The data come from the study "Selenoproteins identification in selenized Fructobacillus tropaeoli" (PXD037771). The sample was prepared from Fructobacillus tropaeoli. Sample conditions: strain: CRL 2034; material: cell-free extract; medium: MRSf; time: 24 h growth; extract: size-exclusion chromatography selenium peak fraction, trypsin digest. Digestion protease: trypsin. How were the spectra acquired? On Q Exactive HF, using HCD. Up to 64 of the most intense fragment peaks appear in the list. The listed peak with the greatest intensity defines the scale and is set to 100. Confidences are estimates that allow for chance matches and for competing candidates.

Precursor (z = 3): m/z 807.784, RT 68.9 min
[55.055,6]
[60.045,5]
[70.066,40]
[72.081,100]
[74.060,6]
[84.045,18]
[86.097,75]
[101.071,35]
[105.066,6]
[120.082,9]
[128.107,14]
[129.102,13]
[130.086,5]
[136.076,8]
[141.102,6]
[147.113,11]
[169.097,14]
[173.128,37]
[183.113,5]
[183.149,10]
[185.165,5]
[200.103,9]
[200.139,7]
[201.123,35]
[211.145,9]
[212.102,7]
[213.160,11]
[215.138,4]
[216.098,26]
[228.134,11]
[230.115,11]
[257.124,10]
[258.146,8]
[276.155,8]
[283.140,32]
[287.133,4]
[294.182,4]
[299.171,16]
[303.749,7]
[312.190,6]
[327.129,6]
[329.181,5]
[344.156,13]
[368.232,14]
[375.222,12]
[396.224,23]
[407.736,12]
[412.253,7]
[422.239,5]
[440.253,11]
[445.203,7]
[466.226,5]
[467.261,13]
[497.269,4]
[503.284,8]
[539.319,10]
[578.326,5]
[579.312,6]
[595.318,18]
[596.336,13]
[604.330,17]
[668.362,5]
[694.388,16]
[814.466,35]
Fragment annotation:
* 60.045 = immonium S
* 70.066 = immonium P
* 72.081 = immonium V
* 74.060 = y1++
* 84.045 = immonium E-H2O
* 86.097 = immonium L/I
* 101.071 = immonium Q
* 129.102 = y1-H2O
* 130.086 = y1-NH3
* 141.102 = internal-PA-CO
* 147.113 = y1
* 169.097 = internal-PA
* 173.128 = a2
* 183.113 = b2-H2O
* 183.149 = internal-PL-CO
* 185.165 = internal-VI-CO
* 200.103 = internal-AQ
* 200.139 = internal-NI-CO
* 201.123 = b2
* 211.145 = internal-PL
* 212.102 = internal-QT-H2O
* 213.160 = internal-VI
* 215.138 = internal-LT
* 216.098 = internal-SQ
* 228.134 = internal-NI
* 230.115 = internal-QT
* 257.124 = internal-QQ
* 258.146 = y2-H2O
* 276.155 = y2
* 283.140 = internal-PAN
* 287.133 = internal-QTG
* 294.182 = internal-PLT-H2O
* 299.171 = internal-ANI
* 312.190 = internal-PLT
* 329.181 = internal-ISQ
* 344.156 = internal-SQQ
* 375.222 = y3
* 396.224 = internal-PANI
* 407.736 = y7++
* 412.253 = internal-IAQV
* 440.253 = internal-PLTQ
* 445.203 = internal-SQQT
* 466.226 = b5-NH3
* 467.261 = internal-PANIA
* 503.284 = y4
* 539.319 = internal-PLTQV
* 578.326 = b6-H2O
* 579.312 = b6-NH3
* 595.318 = internal-PANIAQ
* 596.336 = b6
* 604.330 = y5
* 668.362 = internal-PLTQVE
* 814.466 = y7
ID: VTPANIAQVISQQTGVPLTQVEK (high, 90%)
Modifications: none
Formula: C106H181N29O35
Theoretical neutral mass: 2420.3275 Da
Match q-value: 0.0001
Protein's organism: Fructobacillus tropaeoli